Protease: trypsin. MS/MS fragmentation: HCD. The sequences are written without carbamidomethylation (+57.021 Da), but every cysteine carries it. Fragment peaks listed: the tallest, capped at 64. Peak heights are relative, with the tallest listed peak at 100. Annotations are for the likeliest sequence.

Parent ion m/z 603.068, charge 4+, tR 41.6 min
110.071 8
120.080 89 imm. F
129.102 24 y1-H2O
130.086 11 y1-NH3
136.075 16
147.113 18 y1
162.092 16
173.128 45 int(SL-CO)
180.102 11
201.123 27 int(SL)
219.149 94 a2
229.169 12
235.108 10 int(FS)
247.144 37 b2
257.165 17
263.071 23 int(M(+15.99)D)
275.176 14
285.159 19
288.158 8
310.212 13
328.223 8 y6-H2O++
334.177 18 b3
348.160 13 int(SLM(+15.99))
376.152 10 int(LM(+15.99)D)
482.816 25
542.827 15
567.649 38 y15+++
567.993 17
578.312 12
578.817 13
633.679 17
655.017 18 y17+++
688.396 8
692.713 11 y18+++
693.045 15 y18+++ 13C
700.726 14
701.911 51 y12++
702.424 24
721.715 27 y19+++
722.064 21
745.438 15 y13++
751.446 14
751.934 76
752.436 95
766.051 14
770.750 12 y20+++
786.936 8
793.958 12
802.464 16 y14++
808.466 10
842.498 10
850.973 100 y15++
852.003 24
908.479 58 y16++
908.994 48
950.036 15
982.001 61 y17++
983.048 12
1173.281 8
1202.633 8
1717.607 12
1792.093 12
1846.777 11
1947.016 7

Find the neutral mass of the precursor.
2408.243 Da, found by subtracting 1.00728 from the m/z and multiplying the difference by 4.

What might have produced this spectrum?
- VFSLM(+15.99)DPNSPERVTFVSRALK 0.99